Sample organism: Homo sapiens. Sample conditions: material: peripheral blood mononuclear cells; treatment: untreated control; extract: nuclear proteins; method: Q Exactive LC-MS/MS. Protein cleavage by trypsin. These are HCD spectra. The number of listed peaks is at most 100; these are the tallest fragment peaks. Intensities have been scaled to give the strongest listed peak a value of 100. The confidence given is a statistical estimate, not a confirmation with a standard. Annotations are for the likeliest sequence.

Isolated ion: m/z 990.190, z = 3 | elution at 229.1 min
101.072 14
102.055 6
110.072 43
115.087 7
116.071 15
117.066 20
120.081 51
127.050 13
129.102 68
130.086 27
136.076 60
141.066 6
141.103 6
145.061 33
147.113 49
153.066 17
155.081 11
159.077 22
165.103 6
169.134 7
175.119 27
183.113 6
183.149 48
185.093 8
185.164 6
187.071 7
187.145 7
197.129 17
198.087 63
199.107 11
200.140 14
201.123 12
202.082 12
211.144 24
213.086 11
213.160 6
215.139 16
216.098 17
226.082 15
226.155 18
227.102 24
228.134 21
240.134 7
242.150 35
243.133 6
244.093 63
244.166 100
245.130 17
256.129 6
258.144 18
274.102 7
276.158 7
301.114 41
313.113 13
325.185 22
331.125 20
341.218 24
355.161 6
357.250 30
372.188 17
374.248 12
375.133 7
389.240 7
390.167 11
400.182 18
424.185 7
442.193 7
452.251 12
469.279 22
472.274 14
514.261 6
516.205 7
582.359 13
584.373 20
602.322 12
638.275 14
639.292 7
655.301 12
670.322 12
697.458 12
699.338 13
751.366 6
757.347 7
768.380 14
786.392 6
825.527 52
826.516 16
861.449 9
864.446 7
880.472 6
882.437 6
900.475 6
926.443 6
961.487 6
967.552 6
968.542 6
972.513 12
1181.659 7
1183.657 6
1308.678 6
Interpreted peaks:
  244.166 y2
  129.102 y1-H2O
  244.093 b2
  147.113 y1
  301.114 b3
  242.150 LGA internal
  357.250 y3
  130.086 y1-NH3
  341.218 IQV internal
  584.373 y5
  226.155 y2-H2O
  400.182 b4
  372.188 a4
  216.098 a2
  226.082 b2-H2O
  101.072 Imm-Q
  655.301 b7-H2O
  697.458 y6
  375.133 MEN internal
  786.392 b8
  102.055 Imm-E
Top candidate: NEGVSSVLLGASNADQLMENIGAIQVLPK as its M+1 isotope (0.90)
PTMs: none | Intensity explained: 34% | Cleavages seen: 9 of 28 | From protein: Voltage-gated potassium channel subunit beta-2 (KCNAB2, Q13303) | Protein positions: 314-342 | Organism: Homo sapiens | Residues whose order the peaks leave open: N1-E2, S5-L8, L9-A23, Q25-V26